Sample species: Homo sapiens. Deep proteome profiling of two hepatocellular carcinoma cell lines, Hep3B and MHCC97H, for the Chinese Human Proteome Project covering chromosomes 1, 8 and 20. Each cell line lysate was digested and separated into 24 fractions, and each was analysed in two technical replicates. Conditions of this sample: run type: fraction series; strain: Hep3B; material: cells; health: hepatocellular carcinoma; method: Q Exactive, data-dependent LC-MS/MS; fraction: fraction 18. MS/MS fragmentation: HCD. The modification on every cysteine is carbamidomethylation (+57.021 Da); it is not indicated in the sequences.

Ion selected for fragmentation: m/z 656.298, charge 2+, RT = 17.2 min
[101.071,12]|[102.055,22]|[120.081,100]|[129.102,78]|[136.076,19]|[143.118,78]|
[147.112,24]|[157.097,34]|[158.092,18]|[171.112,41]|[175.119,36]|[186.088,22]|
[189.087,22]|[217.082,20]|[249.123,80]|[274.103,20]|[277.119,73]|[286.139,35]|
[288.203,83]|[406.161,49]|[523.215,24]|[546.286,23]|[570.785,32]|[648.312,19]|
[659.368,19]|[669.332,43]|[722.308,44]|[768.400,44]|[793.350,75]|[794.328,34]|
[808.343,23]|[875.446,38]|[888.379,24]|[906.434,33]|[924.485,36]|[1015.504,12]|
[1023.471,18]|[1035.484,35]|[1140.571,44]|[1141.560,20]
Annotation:
  147.112 y1 +K
  523.215 y4 +CES
  722.308 y6 +AQ
  793.350 y7 +A
  906.434 y8 +I
  1035.484 y9 +E
  277.119 b2 +FE
  406.161 b3 +E
  129.102 y1-18
  249.123 a2
  101.071 immonium Q
  102.055 immonium E
  120.081 immonium F
Peptide: FEEIAAQCESK
Probability: 0.99
Lower-ranked matches: nothing close
Share of listed intensity explained: 43% | Bonds covered: 6 of 10 | Protein's organism: Homo sapiens | Neutral mass: 1310.581 Da | Order not shown by the fragments: F1-E2, A6-Q7, C8-S10